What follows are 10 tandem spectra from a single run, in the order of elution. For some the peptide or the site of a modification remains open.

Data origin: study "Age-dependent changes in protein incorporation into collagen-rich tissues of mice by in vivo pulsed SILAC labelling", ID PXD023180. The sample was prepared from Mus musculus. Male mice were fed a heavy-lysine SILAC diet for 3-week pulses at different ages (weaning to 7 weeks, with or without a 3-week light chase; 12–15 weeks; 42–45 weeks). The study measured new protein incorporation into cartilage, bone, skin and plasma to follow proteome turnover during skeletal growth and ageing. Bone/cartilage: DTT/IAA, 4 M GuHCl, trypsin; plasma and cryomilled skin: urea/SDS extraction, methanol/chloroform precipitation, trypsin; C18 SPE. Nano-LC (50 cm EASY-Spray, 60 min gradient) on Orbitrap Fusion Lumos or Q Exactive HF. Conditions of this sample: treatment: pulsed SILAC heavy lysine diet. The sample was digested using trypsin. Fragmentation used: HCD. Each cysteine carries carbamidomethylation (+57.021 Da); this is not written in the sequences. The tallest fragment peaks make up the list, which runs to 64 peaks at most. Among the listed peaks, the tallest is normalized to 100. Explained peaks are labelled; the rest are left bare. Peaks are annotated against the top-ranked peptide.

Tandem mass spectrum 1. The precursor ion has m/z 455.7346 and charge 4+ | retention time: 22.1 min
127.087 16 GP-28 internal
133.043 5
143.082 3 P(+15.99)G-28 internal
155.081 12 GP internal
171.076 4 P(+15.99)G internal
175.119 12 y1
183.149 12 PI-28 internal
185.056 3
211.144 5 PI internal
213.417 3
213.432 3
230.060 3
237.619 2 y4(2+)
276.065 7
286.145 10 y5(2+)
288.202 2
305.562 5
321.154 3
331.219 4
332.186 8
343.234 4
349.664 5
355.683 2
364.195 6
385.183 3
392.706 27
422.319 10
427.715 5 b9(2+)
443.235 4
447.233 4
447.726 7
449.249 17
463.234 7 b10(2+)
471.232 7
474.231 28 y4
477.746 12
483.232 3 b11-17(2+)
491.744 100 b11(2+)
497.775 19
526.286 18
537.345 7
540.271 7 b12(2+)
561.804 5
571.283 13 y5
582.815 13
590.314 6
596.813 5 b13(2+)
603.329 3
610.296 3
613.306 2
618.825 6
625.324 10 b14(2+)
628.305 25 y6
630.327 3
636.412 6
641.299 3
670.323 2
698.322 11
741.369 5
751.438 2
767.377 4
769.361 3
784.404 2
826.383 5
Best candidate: RGARGEP(+15.99)GGAGPIGPP(+15.99)GER
Match confidence: 0.35
Not ruled out: none of these (0.65)

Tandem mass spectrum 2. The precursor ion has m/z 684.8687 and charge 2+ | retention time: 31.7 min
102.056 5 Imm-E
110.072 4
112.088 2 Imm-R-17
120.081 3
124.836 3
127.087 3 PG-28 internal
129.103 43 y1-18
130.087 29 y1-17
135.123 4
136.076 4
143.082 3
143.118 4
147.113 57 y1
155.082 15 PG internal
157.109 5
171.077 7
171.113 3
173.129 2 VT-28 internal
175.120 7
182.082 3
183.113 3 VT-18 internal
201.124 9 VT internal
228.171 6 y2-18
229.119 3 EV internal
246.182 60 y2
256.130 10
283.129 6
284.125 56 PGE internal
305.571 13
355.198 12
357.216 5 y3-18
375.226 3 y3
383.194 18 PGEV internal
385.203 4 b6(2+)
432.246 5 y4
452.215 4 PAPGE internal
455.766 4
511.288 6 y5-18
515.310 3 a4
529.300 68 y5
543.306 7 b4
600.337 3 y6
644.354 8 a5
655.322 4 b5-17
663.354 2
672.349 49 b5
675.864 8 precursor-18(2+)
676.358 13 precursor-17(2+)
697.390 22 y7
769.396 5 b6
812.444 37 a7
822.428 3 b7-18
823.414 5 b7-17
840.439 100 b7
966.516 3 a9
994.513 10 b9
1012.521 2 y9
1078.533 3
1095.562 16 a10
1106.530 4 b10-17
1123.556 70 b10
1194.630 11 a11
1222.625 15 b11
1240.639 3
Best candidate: RVTWEPAPGEVK
Match confidence: 0.99
Mods: none
Molecular formula: C62H97N17O18
Theoretical neutral mass: 1367.7197 Da
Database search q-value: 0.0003

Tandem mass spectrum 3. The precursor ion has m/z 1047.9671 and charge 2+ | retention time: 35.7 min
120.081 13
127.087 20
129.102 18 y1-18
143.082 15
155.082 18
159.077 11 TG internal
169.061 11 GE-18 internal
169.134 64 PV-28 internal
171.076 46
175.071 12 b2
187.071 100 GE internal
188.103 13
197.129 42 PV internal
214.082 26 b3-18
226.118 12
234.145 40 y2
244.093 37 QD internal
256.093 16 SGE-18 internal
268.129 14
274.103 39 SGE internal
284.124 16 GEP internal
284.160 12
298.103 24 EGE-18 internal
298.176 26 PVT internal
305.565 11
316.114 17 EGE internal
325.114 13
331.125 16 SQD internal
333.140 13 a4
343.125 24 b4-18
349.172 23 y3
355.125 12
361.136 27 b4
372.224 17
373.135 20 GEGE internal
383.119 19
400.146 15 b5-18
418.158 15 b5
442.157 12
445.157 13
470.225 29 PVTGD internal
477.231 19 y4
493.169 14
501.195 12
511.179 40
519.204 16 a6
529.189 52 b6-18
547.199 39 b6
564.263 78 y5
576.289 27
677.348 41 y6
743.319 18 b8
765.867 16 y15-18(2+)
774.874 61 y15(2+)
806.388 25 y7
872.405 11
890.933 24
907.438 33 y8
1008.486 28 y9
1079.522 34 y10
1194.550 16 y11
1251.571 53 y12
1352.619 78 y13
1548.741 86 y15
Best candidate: SSGEGEPVTGDATTELSQDSK
Match confidence: 0.99
Mods: none
Molecular formula: C83H135N23O40
Theoretical neutral mass: 2093.9237 Da
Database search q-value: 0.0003

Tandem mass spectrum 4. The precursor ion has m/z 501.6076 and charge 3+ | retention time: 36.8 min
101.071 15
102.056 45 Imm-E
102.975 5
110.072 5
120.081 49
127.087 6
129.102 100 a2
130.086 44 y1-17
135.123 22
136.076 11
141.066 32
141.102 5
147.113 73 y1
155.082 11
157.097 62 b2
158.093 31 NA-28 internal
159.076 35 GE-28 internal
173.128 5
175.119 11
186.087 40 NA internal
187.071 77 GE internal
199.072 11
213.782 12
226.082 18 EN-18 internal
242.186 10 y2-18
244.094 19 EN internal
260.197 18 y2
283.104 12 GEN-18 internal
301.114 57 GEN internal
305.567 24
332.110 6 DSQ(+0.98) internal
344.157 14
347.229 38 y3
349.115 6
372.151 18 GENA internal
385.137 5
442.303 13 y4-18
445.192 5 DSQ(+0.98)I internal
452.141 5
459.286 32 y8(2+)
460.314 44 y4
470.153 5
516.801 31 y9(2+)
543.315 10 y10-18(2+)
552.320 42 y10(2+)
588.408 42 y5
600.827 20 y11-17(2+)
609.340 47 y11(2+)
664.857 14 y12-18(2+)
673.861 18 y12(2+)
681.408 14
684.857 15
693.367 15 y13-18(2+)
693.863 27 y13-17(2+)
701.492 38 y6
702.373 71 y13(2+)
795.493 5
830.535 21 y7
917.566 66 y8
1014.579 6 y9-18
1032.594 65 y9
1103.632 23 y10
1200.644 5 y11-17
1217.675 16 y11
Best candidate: VGENADSQ(+0.98)IKLSIK
Match confidence: 0.99
Mods: deamidation on Q8
Molecular formula: C64H111N17O24
Theoretical neutral mass: 1501.7988 Da
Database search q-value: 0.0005

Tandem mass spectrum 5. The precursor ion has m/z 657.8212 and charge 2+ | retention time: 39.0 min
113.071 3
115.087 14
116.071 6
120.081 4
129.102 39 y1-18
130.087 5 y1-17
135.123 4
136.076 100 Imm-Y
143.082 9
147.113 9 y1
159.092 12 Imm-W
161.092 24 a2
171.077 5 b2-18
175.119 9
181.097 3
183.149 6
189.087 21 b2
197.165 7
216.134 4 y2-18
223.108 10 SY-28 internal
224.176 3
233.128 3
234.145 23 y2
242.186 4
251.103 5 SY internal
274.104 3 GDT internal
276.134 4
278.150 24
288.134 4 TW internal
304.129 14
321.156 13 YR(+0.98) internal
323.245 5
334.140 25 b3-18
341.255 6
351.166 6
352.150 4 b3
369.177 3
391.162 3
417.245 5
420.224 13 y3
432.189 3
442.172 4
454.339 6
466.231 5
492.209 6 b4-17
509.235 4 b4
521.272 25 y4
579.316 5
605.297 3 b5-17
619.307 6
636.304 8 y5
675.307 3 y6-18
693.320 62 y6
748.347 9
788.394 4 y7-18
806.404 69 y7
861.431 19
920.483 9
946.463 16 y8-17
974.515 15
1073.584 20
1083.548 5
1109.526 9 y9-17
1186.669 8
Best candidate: TSYR(+0.98)IGDTWSK
Match confidence: 0.90
Mods: citrullination on R4
Molecular formula: C58H87N15O20
Theoretical neutral mass: 1313.6252 Da
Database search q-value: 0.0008

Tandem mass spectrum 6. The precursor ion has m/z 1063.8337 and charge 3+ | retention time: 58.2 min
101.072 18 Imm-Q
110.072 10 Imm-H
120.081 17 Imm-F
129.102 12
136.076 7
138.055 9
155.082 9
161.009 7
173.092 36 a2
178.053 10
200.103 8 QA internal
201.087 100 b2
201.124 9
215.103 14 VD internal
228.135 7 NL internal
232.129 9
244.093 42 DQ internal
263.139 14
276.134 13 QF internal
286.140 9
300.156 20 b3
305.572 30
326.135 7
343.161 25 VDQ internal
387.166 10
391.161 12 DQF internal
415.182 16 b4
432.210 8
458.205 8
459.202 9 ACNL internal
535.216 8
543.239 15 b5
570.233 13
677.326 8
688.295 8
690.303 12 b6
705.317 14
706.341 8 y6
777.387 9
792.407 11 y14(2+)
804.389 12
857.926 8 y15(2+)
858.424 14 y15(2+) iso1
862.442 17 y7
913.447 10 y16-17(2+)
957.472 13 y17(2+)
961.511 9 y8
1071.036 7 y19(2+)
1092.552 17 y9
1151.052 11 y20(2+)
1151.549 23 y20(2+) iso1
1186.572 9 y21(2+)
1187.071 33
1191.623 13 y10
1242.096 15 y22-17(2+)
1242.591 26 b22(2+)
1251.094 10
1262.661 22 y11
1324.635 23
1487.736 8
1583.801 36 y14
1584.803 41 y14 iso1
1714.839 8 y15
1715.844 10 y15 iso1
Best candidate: AEVDQFQACNLAQMPSHAVMVRPDTNIF
Match confidence: 0.99
Mods: only the fixed ones
Molecular formula: C137H213N39O43S3
Theoretical neutral mass: 3188.4842 Da
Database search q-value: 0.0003

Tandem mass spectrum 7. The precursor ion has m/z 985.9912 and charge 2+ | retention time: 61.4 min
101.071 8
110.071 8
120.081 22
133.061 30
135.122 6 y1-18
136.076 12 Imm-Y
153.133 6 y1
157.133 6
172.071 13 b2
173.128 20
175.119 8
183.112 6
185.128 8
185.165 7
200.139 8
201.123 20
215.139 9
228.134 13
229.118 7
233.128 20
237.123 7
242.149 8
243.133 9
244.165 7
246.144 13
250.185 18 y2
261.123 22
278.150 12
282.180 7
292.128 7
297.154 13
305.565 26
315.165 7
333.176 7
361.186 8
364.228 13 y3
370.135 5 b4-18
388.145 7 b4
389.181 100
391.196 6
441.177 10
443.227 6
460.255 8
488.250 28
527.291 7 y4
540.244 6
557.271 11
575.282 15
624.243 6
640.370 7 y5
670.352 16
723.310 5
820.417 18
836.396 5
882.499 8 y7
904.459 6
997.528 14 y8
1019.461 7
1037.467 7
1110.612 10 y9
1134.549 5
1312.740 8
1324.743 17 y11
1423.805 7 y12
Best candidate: NGDTCVTLLDLELYNPK(+6.02)
Match confidence: 0.99
Mods: a heavy SILAC label on K17
Molecular formula: C79[13C]6H137N21O30S
Theoretical neutral mass: 1969.9762 Da
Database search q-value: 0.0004

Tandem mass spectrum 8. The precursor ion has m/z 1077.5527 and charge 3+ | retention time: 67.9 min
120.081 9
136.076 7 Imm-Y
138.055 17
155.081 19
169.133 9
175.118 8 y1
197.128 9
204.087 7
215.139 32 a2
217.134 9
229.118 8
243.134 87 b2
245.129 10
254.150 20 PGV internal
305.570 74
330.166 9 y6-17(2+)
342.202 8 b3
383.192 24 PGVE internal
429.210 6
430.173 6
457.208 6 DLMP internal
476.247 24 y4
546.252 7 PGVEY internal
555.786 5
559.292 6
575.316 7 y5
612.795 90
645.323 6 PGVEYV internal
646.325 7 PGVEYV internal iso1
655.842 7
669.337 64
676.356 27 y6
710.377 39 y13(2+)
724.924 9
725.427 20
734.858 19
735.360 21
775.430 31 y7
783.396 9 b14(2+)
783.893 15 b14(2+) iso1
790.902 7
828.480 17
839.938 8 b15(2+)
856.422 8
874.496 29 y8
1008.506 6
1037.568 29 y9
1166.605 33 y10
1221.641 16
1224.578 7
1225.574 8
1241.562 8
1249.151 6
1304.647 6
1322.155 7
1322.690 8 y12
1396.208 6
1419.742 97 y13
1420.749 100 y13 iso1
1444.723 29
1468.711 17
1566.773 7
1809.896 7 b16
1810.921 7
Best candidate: LEVPPEADRTQLTDLMPGVEYVVTVTAER selected as M+2
Match confidence: 0.55
Not ruled out: LEVPPEADRTQ(+0.98)LTDLMPGVEYVVTVTAER selected as M+1 (0.45)
Deamidation and a 13C precursor both add about 1 Da.

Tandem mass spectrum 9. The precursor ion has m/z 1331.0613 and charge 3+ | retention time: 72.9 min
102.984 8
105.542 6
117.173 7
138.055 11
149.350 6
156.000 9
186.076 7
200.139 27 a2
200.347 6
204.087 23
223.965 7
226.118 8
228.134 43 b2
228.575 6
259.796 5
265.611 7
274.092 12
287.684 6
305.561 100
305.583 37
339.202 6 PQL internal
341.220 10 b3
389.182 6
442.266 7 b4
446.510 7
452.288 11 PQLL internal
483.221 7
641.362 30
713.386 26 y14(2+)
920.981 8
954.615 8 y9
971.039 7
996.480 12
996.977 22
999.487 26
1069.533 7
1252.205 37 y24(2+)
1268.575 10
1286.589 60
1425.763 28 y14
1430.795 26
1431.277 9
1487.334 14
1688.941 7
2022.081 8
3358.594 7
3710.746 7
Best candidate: NILTSSTGSRIAEGVPQLLIVLTAEPSGDDVRGPSVVLK selected as M+2
Match confidence: 0.45
Not ruled out: NILTSSTGSRIAEGVPQ(+0.98)LLIVLTAEPSGDDVRGPSVVLK selected as M+1 (0.10); none of these (0.45)
Deamidation and a 13C precursor both add about 1 Da.

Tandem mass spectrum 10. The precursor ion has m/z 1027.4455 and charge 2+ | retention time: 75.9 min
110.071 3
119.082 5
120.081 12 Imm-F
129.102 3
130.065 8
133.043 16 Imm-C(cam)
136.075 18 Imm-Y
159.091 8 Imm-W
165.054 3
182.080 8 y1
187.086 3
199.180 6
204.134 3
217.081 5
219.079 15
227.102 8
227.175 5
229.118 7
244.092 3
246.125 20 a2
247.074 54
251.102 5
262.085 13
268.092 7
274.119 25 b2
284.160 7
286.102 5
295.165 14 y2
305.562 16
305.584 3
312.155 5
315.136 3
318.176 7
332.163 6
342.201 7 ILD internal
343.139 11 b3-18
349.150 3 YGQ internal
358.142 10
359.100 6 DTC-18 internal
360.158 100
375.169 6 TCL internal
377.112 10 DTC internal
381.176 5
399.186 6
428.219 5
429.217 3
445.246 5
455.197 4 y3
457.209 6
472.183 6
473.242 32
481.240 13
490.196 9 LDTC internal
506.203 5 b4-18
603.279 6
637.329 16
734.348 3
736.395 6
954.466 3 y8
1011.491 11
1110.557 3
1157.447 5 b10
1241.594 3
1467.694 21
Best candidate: SWSYGQFEDGILDTCLY
Match confidence: 0.90
Mods: only the fixed ones
Molecular formula: C93H128N20O31S
Theoretical neutral mass: 2052.8775 Da
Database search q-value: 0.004